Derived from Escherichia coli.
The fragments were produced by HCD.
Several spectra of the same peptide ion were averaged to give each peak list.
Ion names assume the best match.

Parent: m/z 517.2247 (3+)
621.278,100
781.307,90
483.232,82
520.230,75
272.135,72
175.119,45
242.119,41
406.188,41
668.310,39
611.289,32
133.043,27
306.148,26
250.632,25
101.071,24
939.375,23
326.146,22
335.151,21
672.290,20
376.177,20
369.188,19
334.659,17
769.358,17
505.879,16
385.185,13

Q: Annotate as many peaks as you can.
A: imm Q at 101.071 | imm C(cam) at 133.043 | y1 at 175.119 | b4(2+) at 242.119 | b2 at 272.135 | b5(2+) at 306.148 | b6-17(2+) at 326.146 | b6(2+) at 334.659 | y2 at 335.151 | b3 at 369.188 | b7-18(2+) at 376.177 | b7(2+) at 385.185 | y3 at 406.188 | b4 at 483.232 | y4 at 520.230 | b5 at 611.289 | y5 at 621.278 | b6 at 668.310 | b7 at 769.358 | y6 at 781.307 | y8 at 939.375

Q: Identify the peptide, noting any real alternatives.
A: RDPNQGTC[Carbamidomethyl]TNAC[Carbamidomethyl]R
Certainty: 99%
Not ruled out: none in contention

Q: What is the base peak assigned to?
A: Peak at m/z 621.278, assigned y5: the last 5 residues (TNACR), charge 1+.

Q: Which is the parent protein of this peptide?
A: tRNA hydroxylation protein P (trhP, P76403), residues 186 to 198.

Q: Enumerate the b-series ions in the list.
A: b2, b3, b4, b5, b6 and b7.

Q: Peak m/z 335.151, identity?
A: m/z 335.151 = y2; the last 2 residues (CR), charge 1+.